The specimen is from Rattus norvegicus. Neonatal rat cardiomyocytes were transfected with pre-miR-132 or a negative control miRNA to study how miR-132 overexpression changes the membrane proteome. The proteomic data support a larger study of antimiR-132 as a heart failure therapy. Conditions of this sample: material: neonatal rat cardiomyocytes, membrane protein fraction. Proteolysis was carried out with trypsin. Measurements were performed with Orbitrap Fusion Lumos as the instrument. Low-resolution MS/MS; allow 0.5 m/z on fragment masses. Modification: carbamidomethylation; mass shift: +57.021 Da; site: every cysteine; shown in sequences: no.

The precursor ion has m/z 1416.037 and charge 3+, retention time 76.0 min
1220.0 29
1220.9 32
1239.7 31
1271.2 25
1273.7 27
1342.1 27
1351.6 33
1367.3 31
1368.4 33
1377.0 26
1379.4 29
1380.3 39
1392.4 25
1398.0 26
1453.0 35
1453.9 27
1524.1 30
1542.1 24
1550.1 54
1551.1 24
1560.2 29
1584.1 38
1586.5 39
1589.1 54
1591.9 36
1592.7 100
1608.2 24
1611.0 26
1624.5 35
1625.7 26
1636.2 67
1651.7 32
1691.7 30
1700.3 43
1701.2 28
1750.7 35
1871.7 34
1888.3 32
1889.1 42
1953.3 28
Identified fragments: 1453.0 -> y13 | 1524.1 -> y14 +A | 1550.1 -> y28++ | 1700.3 -> y31++ +EGD | 1871.7 -> y34++ +DKV | 1398.0 -> b25++ | 1888.3 -> b34++ | 1636.2 -> y30++ or b30-H2O++ | 1453.9 -> y13 isotope
Potential peptides:
  MFILDKVEGDTCSLNEFTITGSTYAPIGEVQKDDKPVK (60%)